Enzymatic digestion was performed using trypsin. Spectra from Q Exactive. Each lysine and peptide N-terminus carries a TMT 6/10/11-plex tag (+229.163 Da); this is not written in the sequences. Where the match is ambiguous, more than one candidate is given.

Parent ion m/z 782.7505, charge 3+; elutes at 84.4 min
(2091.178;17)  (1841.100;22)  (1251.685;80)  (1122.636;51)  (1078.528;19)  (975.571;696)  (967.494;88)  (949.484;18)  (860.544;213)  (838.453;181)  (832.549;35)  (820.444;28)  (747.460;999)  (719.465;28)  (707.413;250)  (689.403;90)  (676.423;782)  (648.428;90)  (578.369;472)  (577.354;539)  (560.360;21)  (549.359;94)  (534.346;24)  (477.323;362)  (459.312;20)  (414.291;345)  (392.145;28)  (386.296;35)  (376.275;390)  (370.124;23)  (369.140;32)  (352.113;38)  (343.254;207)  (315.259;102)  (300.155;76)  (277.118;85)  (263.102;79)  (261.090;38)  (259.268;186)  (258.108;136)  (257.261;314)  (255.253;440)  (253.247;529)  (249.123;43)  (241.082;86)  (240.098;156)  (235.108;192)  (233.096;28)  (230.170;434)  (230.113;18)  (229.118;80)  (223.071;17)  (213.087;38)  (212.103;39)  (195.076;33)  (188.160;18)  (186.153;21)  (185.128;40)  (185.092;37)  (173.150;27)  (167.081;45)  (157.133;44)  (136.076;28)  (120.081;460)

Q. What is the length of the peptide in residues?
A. The peptide has 16 residues.

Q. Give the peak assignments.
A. y1 376.275 | y2 477.323 | y3 578.369 | y4 707.413 | y5 838.453 | y6 967.494 | b1 343.254 | b2 414.291 | b3 577.354 | b4 676.423 | b5 747.460 | b6 860.544 | b7 975.571 | b8 1122.636 | b9 1251.685 | y2-H2O 459.312 | y3-H2O 560.360 | y4-H2O 689.403 | y5-H2O 820.444 | y6-H2O 949.484 | y7-NH3 1078.528 | a1 315.259 | a2 386.296 | a3 549.359 | a4 648.428 | a5 719.465 | a6 832.549 | AI-CO internal 157.133 | AI internal 185.128 | ID internal 229.118 | EQ-CO internal 230.113 | EM-CO internal 233.096 | AY internal 235.108 | EQ-H2O internal 240.098 | FE-CO internal 249.123 | EQ internal 258.108 | EM internal 261.090 | DF internal 263.102 | FE internal 277.118 | AID internal 300.155 | DFE internal 392.145 | immonium F 120.081 | immonium Y 136.076 | cleaved tag 230.170

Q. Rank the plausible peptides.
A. LAYVAIDFEQEMETTK
Est. probability: 99%

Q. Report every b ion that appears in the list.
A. b1, b2, b3, b4, b5, b6, b7, b8 and b9.

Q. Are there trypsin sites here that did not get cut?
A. No missed cleavages.

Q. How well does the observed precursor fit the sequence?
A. The computed m/z is 782.7483; the error is therefore +2.8 ppm.